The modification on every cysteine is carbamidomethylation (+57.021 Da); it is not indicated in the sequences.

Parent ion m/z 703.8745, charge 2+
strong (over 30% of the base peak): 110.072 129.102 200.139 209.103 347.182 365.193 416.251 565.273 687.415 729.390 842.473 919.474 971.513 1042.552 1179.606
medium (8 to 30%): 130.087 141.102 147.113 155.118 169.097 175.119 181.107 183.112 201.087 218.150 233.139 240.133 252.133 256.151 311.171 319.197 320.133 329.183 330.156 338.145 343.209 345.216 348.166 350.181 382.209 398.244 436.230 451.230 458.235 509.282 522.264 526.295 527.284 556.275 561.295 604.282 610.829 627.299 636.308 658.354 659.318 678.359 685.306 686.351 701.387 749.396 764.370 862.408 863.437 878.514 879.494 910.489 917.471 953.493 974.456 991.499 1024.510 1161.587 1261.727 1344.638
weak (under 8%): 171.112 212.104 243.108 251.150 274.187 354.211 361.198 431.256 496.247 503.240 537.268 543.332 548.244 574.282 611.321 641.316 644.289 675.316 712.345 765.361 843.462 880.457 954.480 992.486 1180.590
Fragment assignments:
147.113  y1 +K
218.150  y2 +A
319.197  y3 +T
416.251  y4 +P
658.354  y6 +NQ
729.390  y7 +A
842.473  y8 +I
971.513  y9 +E
1042.552  y10 +A
1179.606  y11 +H
365.193  b3 +NIH
436.230  b4 +A
565.273  b5 +E
678.359  b6 +I
749.396  b7 +A
863.437  b8 +N
991.499  b9 +Q
496.247  b9^2+
129.102  y1-H2O
130.087  y1-NH3
526.295  y5-H2O
527.284  y5-NH3
954.480  y9-NH3
347.182  b3-H2O
348.166  b3-NH3
548.244  b5-NH3
200.139  a2
181.107  int. HA-CO
201.087  int. AE
209.103  int. HA
243.108  int. NQ
251.150  int. IH
320.133  int. HAE-H2O
338.145  int. HAE
451.230  int. IHAE
110.072  imm H
Assignment: NIHAEIANQPTAK [firm, 99%]
Elemental formula: C60H99N19O20
Theoretical neutral mass: 1405.7314 Da
Mass error: +2.2 ppm
Explained intensity: 57%
Cleavages seen: 11 of 12
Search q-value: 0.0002
From protein: Apolipophorins (LOC408961, A0A7M7SQ18)
Protein positions: 1947-1959
Species: Apis mellifera

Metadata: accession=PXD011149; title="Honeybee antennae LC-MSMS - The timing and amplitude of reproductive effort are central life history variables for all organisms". Species: Apis mellifera. Enzyme used for proteolysis: trypsin. The mass spectrometer used for acquisition was Q Exactive.